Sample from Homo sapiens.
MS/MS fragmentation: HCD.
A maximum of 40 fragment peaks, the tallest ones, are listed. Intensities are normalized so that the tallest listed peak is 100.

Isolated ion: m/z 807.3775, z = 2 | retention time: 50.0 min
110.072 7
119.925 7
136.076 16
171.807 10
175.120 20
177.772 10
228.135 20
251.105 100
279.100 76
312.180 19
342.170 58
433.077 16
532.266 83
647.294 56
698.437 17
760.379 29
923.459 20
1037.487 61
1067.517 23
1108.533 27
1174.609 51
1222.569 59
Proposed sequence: DYINANYIDGYHR
Match confidence: 99%
Precursor error: +8.3 ppm
Identified fragments: 175.120 y1 | 312.180 y2 | 532.266 y4 | 647.294 y5 | 760.379 y6 | 1037.487 y8 | 1108.533 y9 | 1222.569 y10 | 279.100 b2 | 251.105 a2 | 228.135 internal-IN | 110.072 imm H | 136.076 imm Y